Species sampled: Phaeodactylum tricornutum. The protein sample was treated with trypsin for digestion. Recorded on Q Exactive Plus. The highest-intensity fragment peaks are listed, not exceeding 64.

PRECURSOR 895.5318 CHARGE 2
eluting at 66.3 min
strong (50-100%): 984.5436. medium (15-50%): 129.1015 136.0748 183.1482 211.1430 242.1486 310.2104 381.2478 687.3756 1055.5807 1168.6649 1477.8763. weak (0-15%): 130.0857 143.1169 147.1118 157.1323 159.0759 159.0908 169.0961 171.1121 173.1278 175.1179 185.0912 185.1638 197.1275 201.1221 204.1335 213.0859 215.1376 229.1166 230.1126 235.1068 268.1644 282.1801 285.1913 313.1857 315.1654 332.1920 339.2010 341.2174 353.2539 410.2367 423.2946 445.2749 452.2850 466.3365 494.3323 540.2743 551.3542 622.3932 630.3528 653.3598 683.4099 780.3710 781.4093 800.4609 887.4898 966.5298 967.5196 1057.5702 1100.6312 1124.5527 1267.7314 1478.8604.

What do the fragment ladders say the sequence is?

Precursor m/z 895.5318 at 2+ works out to 1789.049 Da neutral mass.

y ions, from the C-terminus, starting at water plus a proton (19.018):
y1 147.1118: +128.0940 = K
y2 204.1335: +57.0217 = G
y3 332.1920: +128.0585 = Q
y4 445.2749: +113.0829 = L/I
y6 630.3528: +185.0779 = possibly A + N, or G + Q
y7 687.3756: +57.0228 = G
y8 800.4609: +113.0853 = L/I
y9 887.4898: +87.0289 = S
y10 984.5436: +97.0538 = P
y11 1055.5807: +71.0371 = A
y12 1168.6649: +113.0842 = L/I
y13 1267.7314: +99.0665 = V
y15 1477.8763: +210.1449 = possibly L/I + P
Intact peptide (MH+) less the final y ion: 312.18 = residues left unassigned

Take a proton (1.007) as the start and read the b series from the N-terminus:
b? 242.1486: +241.1413 = possibly L/I + Q
b? 313.1857: +71.0371 = A
b? 410.2367: +97.0510 = P
b? 622.3932: +212.1565 = possibly L/I + V

Joining the ladders at b 410.2367 and y 1267.7314: 113.10 = L/I

Partial sequence: (241.1413 Da)APLVLAPSLG(185.0779 Da)LQGK. I and L are not distinguished.

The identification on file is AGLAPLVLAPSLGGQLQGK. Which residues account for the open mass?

AGL weighs 241.143, for the gap of 241.1413.
GQ weighs 185.080, for the gap of 185.0779.
Total: 1789.046 Da calculated, 1789.049 Da from the precursor.

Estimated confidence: 99%
Interpreted peaks: [(984.5436, "y10"), (242.1486, "b3"), (211.1430, "int PL"), (310.2104, "int PLV"), (1055.5807, "y11"), (1168.6649, "y12"), (183.1482, "int PL-CO"), (129.1015, "y1-H2O"), (381.2478, "int APLV"), (1477.8763, "y15"), (687.3756, "y7"), (494.3323, "int PLVLA"), (313.1857, "b4"), (423.2946, "int PLVL"), (445.2749, "y4"), (622.3932, "b7"), (282.1801, "int LAP"), (147.1118, "y1"), (1267.7314, "y13"), (201.1221, "int SL"), (285.1913, "a4"), (410.2367, "b5"), (540.2743, "int PSLGGQ"), (173.1278, "int SL-CO"), (967.5196, "y10-NH3"), (171.1121, "int GL"), (966.5298, "y10-H2O"), (339.2010, "int GLAP"), (630.3528, "y6"), (169.0961, "int AP"), (887.4898, "y9"), (800.4609, "y8"), (332.1920, "y3"), (204.1335, "y2"), (185.0912, "int PS"), (130.0857, "y1-NH3"), (143.1169, "int GL-CO"), (315.1654, "y3-NH3")]